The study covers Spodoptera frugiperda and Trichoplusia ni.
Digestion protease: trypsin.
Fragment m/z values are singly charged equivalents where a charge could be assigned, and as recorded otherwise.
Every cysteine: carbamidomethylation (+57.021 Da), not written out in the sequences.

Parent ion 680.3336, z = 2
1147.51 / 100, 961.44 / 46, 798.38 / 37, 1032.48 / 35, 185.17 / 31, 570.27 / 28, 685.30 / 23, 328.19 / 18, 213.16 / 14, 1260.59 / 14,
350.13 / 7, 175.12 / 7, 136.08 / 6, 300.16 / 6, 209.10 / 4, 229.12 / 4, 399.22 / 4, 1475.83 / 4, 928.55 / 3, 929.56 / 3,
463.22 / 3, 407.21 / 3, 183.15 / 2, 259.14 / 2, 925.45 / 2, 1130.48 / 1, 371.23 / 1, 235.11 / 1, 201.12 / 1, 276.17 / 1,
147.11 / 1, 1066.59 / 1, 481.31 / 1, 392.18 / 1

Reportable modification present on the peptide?
No, nothing to report.

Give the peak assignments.
175.12,y1
276.17,y2
407.21,y3
570.27,y4
685.30,y5
798.38,y6
961.44,y7
1032.48,y8
1147.51,y9
1260.59,y10
213.16,b2
328.19,b3
399.22,b4
259.14,y2-NH3
1130.48,y9-NH3
185.17,a2
371.23,a4
201.12,int(LD-CO)
229.12,int(LD)
235.11,int(AY)
300.16,int(LDA)
350.13,int(DAY)
392.18,int(YLD)
463.22,int(LDAY)
136.08,Imm-Y

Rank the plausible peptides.
VLDAYLDYMTR (near certain, 99%)

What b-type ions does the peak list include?
b2, b3 and b4.

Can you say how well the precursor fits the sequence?
The m/z should be 680.3343 in theory, so the error is -1.0 ppm.

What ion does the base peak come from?
That's y9 at m/z 1147.51, in other words the last 9 residues (DAYLDYMTR), charge 1+.